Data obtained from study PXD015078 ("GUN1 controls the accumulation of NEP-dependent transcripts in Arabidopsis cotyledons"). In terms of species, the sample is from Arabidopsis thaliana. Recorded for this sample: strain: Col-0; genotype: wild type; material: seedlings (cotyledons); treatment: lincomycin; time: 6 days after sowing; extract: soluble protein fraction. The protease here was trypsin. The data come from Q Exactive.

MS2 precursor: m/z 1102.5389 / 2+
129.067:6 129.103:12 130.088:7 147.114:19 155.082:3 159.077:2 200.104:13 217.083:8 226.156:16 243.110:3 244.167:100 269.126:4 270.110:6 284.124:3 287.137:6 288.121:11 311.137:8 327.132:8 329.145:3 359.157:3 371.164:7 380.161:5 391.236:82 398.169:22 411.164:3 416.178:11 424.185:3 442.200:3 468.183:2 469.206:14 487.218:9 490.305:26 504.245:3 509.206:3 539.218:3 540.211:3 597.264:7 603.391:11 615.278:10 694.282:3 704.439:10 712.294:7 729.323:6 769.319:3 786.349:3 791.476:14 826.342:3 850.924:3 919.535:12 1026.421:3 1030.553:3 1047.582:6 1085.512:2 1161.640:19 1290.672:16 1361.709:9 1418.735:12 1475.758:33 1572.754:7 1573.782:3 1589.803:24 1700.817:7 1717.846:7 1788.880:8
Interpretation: GAASEAQNGGAENQQSTIVFPK, 0.99
Modified residues: none; Monoisotopic mass: 2203.0505 Da; Share of listed intensity explained: 88%; Backbone bonds with an ion: 20 of 21; Observed mass: 2203.063 Da; Stretches of unproven order: G1-A2
Explained peaks:
m/z 129.067: b2
m/z 129.103: y1-H2O
m/z 130.088: y1-NH3
m/z 147.114: y1
m/z 159.077: internal AS
m/z 200.104: b3
m/z 217.083: internal SE
m/z 226.156: y2-H2O
m/z 243.110: internal QN
m/z 244.167: y2
m/z 269.126: b4-H2O
m/z 270.110: internal ASE-H2O
m/z 287.137: b4
m/z 288.121: internal ASE
m/z 311.137: internal EAQ-H2O
m/z 329.145: internal EAQ
m/z 359.157: internal AASE
m/z 391.236: y3
m/z 398.169: b5-H2O
m/z 416.178: b5
m/z 469.206: b6-H2O
m/z 487.218: b6
m/z 490.305: y4
m/z 597.264: b7-H2O
m/z 603.391: y5
m/z 615.278: b7
m/z 704.439: y6
m/z 712.294: b8-NH3
m/z 729.323: b8
m/z 769.319: b9-NH3
m/z 786.349: b9
m/z 791.476: y7
m/z 826.342: b10-NH3
m/z 850.924: y16-NH3^2+
m/z 919.535: y8
m/z 1026.421: b12-NH3
m/z 1030.553: y9-NH3
m/z 1047.582: y9
m/z 1161.640: y10
m/z 1290.672: y11
m/z 1361.709: y12
m/z 1418.735: y13
m/z 1475.758: y14
m/z 1589.803: y15
m/z 1717.846: y16